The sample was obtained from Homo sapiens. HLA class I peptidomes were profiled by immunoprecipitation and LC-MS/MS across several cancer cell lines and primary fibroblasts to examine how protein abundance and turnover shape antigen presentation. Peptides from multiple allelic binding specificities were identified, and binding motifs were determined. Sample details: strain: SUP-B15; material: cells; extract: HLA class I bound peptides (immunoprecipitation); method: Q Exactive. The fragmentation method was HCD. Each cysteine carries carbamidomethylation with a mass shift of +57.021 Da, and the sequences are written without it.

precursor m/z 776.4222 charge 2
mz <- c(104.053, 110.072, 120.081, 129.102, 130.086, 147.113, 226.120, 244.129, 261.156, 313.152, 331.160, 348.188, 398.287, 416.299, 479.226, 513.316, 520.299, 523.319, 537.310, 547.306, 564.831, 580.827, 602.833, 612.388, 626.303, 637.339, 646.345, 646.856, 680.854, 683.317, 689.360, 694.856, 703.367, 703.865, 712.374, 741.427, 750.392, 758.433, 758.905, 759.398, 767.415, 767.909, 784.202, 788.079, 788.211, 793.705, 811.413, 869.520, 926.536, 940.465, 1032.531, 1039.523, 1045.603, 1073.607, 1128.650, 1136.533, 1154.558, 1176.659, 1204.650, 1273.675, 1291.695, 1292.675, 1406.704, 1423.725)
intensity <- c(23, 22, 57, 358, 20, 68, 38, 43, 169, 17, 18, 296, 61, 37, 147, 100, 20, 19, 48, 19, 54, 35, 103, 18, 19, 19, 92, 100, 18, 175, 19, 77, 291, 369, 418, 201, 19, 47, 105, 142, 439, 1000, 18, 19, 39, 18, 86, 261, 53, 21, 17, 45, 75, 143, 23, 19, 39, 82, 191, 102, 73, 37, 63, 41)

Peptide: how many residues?
A total of 13 residues.

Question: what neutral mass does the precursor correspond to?
Neutral mass = 2 × (m/z − 1.00728) = 1550.830 Da.

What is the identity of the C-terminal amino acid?
Lysine, written K.

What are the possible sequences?
KIRDVEKGFMSNK
Confidence in the match: almost certain, 99%
Other contenders: none

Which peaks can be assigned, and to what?
  104.053 imm. M
  120.081 imm. F
  129.102 y1-H2O
  130.086 y1-NH3
  147.113 y1
  244.129 y2-NH3
  261.156 y2
  331.160 y3-NH3
  348.188 y3
  398.287 b3
  479.226 y4
  513.316 b4
  537.310 b9^2
  602.833 b10^2
  612.388 b5
  626.303 y5
  637.339 b11-H2O^2
  646.345 b11^2
  683.317 y6
  694.856 b12-NH3^2
  703.367 b12^2
  703.865 y12-NH3^2
  712.374 y12^2
  741.427 b6
  767.415 p-H2O^2
  767.909 p-NH3^2
  811.413 y7
  869.520 b7
  926.536 b8
  940.465 y8
  1039.523 y9
  1073.607 b9
  1136.533 y10-H2O
  1154.558 y10
  1176.659 a10
  1204.650 b10
  1273.675 b11-H2O
  1291.695 b11
  1406.704 y12-NH3
  1423.725 y12